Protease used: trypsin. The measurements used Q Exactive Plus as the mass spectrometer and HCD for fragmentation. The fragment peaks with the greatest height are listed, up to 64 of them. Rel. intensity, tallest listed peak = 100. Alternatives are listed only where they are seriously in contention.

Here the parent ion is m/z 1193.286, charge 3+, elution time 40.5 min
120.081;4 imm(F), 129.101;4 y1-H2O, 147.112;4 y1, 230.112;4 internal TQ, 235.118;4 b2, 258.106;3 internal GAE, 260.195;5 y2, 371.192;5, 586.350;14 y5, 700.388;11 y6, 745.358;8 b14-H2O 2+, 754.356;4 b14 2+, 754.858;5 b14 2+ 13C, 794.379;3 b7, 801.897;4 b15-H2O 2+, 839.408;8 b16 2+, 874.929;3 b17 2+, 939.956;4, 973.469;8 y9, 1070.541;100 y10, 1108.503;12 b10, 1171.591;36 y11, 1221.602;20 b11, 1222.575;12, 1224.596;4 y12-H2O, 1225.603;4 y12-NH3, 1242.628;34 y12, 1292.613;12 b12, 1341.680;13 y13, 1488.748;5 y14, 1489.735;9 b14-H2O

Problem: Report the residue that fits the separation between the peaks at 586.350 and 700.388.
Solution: The difference is 114.038, which corresponds to asparagine (N), residue mass 114.043.

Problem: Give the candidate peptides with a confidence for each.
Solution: HPFANQVNAEIANTLGAEIVFVATPGTDNPTQLK
Chance of being right: 0.99

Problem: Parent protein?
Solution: Phosphate acetyltransferase (pta, Q9KT08), residues 115 to 148.

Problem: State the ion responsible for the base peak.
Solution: You are looking at y10 at m/z 1070.541, which corresponds to the last 10 residues (PGTDNPTQLK), charge 1+.

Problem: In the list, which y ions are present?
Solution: y1, y2, y5, y6, y9, y10, y11, y12, y13 and y14.

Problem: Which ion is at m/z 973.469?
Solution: m/z 973.469 = y9; the last 9 residues (GTDNPTQLK), charge 1+.